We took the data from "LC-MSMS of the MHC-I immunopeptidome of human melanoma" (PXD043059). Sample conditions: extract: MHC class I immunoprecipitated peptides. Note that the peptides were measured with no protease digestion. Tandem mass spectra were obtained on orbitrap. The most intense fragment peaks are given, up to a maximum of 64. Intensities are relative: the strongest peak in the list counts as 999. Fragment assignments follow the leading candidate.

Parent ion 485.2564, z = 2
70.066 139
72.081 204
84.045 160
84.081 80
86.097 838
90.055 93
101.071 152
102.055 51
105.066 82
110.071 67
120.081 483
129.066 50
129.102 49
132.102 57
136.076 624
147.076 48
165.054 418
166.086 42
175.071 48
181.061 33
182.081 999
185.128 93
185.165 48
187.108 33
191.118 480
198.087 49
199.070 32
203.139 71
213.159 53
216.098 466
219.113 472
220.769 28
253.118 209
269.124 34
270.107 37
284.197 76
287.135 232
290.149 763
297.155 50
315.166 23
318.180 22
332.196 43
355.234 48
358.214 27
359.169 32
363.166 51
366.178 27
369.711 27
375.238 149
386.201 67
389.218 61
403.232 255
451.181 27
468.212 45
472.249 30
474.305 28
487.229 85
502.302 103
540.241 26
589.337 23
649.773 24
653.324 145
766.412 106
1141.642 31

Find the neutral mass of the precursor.
With 1.00728 as the proton mass, (m/z − 1.00728) × 2 = 968.498 Da.

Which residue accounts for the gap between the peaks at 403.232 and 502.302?
It works out to 99.070, which fits valine (V) (residue mass 99.068).

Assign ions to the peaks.
182.081 = y1 +Y | 253.118 = y2 +A | 468.212 = y4 +SQ | 219.113 = b2 +AF | 290.149 = b3 +A | 403.232 = b4 +L | 502.302 = b5 +V | 589.337 = b6 +S | 363.166 = y3-H2O | 451.181 = y4-NH3 | 191.118 = a2 | 375.238 = a4 | 474.305 = a5 | 185.128 = int AL | 185.165 = int LV-CO | 187.108 = int VS | 198.087 = int SQ-H2O | 213.159 = int LV | 216.098 = int SQ | 269.124 = int SQA-H2O | 284.197 = int ALV | 287.135 = int SQA | 297.155 = int VSQ-H2O | 315.166 = int VSQ | 332.196 = int FAL | 386.201 = int VSQA | 72.081 = immonium V | 84.045 = immonium Q-NH3 | 86.097 = immonium L/I | 101.071 = immonium Q | 120.081 = immonium F | 136.076 = immonium Y

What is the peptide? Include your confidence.
AFALVSQAY
Reliability: very high, 99%
Lower-ranked matches: none in contention

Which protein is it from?
COP9 signalosome complex subunit 8 (COPS8, Q99627), residues 117 to 125.

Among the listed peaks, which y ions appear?
y1, y2 and y4.

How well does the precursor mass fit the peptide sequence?
Calculated m/z 485.2556 implies an error of +1.6 ppm.